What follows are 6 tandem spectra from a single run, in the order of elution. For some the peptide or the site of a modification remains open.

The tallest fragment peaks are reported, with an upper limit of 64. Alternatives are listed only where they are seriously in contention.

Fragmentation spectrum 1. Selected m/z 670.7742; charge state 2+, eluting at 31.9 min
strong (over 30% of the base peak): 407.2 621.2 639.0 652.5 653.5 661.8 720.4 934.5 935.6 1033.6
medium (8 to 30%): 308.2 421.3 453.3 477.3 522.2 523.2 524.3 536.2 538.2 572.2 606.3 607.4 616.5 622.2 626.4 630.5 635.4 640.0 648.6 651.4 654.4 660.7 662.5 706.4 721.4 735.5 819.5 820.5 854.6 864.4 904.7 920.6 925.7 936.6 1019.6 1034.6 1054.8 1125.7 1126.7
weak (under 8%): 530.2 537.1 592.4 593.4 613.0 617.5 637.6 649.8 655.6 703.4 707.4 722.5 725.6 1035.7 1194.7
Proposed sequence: M(+15.99)C(+57.02)VDVNEC(+71.04)QR (fair, 70%) / anything else (speculative, 30%)
Fragment matches: 308.2 [b2] | 407.2 [b3] | 477.3 [y3] | 522.2 [b4] | 523.2 [b4 iso1] | 606.3 [y4] | 621.2 [b5] | 622.2 [b5 iso1] | 661.8 [p-H2O++] | 703.4 [y5-NH3] | 720.4 [y5] | 721.4 [y5 iso1] | 735.5 [b6] | 819.5 [y6] | 820.5 [y6 iso1] | 864.4 [b7] | 934.5 [y7] | 935.6 [y7 iso1] | 1033.6 [y8] | 1034.6 [y8 iso1]

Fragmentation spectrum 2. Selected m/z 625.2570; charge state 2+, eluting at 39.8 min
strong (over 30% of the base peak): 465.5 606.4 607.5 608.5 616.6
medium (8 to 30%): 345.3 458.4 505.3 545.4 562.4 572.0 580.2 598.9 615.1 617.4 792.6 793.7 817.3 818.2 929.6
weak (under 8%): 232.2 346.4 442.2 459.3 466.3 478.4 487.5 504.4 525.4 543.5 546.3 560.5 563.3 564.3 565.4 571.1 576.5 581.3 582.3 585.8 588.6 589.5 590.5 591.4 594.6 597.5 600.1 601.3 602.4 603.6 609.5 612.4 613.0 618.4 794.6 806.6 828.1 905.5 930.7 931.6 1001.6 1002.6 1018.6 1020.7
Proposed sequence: C(+57.02)C(+57.02)HC(+57.02)C(+71.04)LLGR (fair, 75%) / anything else (speculative, 25%)
Fragment matches: 232.2 [y2] | 345.3 [y3] | 458.4 [y4 or b3] | 465.5 [y7++] | 545.4 [y8++] | 616.6 [p-H2O++] | 792.6 [y6] | 793.7 [y6 iso1] | 905.5 [b6] | 929.6 [y7] | 930.7 [y7 iso1] | 1018.6 [b7]

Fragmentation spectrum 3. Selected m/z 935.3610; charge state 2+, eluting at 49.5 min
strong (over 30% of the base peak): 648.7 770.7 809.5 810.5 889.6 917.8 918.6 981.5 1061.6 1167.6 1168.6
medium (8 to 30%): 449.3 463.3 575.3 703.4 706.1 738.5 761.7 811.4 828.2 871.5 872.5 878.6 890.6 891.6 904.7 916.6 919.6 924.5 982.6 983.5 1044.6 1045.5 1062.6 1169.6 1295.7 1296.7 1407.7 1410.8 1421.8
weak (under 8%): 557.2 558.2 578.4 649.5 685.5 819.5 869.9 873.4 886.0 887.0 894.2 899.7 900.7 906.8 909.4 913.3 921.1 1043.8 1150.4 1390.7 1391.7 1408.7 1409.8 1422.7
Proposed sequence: NTDEDKWGDAC(+57.02)DNC(+71.04)R (fair, 70%) / anything else (speculative, 30%)
Fragment matches: 463.3 [y3] | 575.3 [b5] | 578.4 [y4] | 648.7 [y10++] | 685.5 [b6-H2O] | 703.4 [b6] | 706.1 [y11++] | 738.5 [y5] | 761.7 [b13++ or y12-H2O++] | 770.7 [y12++] | 809.5 [y6] | 810.5 [y6 iso1] | 828.2 [y13++] | 871.5 [b7-H2O] | 872.5 [b7-NH3] | 873.4 [b7-NH3 iso1] | 878.6 [y14++] | 889.6 [b7] | 890.6 [b7 iso1] | 924.5 [y7] | 981.5 [y8] | 982.6 [y8 iso1] | 1044.6 [b9-NH3] | 1045.5 [b9-NH3 iso1] | 1061.6 [b9] | 1062.6 [b9 iso1] | 1167.6 [y9] | 1168.6 [y9 iso1] | 1295.7 [y10] | 1296.7 [y10 iso1] | 1390.7 [b12-NH3] | 1391.7 [b12-NH3 iso1] | 1407.7 [b12] | 1408.7 [b12 iso1] | 1410.8 [y11]

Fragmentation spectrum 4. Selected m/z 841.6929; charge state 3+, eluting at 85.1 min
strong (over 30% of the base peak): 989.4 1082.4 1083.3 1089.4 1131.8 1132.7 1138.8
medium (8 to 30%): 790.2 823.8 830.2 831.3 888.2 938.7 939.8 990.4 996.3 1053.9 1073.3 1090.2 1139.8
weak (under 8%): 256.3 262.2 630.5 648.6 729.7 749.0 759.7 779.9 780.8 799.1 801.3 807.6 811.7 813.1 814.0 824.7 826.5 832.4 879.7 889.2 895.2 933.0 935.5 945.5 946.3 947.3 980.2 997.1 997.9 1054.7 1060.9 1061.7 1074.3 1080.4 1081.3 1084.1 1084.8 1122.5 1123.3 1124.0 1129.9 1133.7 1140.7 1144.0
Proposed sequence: SC(+71.04)VGETTESTQC(+57.02)EDEELEHLR (tentative, 40%) / anything else (tentative, 60%)
Fragment matches: 262.2 [b2] | 779.9 [y12++] | 823.8 [y13++] | 888.2 [y14++] | 938.7 [y15++] | 989.4 [y16++] | 1053.9 [y17++] | 1073.3 [y18-H2O++ or y18-NH3++] | 1082.4 [y18++] | 1131.8 [y19++]

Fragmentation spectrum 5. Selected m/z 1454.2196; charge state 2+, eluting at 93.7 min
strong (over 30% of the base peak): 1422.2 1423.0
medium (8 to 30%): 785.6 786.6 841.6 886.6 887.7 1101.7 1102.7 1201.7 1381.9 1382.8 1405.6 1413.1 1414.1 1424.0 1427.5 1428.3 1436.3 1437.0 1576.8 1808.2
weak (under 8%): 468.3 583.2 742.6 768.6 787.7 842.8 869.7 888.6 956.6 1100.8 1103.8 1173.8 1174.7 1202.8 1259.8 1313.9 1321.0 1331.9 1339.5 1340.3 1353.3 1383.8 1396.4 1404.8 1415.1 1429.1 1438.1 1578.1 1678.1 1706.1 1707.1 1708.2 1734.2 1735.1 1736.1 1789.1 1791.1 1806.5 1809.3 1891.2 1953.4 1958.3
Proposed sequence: IVQTYHVNM(+15.99)AGTNPYTTITPQEIN(+0.98)GK (fair, 65%) / IVQTYHVNM(+15.99)AGTNPYTTITPQ(+0.98)EINGK (speculative, 5%) / anything else (speculative, 30%)
Fragment matches, assuming the first: 742.6 [b6] | 768.6 [y7-H2O] | 786.6 [y7] | 787.7 [y7 iso1] | 841.6 [b7] | 869.7 [y8-H2O] | 887.7 [y8] | 888.6 [y8 iso1] | 1101.7 [y10] | 1102.7 [b9] | 1103.8 [b9 iso1] | 1173.8 [b10] | 1174.7 [b10 iso1] | 1313.9 [b12-H2O] | 1331.9 [b12] | 1576.8 [y14] | 1706.1 [b15] | 1707.1 [b15 iso1] | 1735.1 [y16] | 1736.1 [y16 iso1] | 1891.2 [b17-NH3]

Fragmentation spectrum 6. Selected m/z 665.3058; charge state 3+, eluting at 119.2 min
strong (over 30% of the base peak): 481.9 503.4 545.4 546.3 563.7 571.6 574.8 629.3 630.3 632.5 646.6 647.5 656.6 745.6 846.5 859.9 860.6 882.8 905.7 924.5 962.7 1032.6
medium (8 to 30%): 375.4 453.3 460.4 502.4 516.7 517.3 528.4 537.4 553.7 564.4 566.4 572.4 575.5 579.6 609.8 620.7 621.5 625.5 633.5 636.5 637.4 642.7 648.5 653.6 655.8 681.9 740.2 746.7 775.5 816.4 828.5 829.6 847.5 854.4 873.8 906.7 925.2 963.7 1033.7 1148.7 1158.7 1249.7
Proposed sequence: MVSDINN(+0.98)AWGC(+57.02)LEQVEK (tentative, 60%) / MVSDIN(+0.98)NAWGC(+57.02)LEQVEK (speculative, 35%)
Fragment matches, assuming the first: 375.4 [y3] | 481.9 [y8++] | 503.4 [y4] | 528.4 [b5-H2O] | 545.4 [b10++] | 574.8 [y9++] | 625.5 [b11++] | 632.5 [y5] | 633.5 [y5 iso1] | 681.9 [b12++] | 745.6 [y6] | 775.5 [b7] | 828.5 [b8-H2O] | 846.5 [b8] | 847.5 [b8 iso1] | 859.9 [b15++] | 882.8 [y15++] | 905.7 [y7] | 906.7 [y7 iso1] | 924.5 [b16++] | 962.7 [y8] | 963.7 [y8 iso1] | 1032.6 [b9] | 1033.7 [b9 iso1] | 1148.7 [y9] | 1249.7 [b11]

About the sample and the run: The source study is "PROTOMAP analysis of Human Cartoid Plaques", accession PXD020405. The sample was taken from Homo sapiens. Sample conditions: material: carotid atherosclerotic plaque tissue; clinical group: carotid atherosclerosis; method: SDS-PAGE in-gel tryptic digest, label-free LC-MS/MS; fraction: gel band 5. The peptides come from proteins digested with trypsin. Fragmentation = CID. MS2 resolution: low (0.5 m/z tolerance).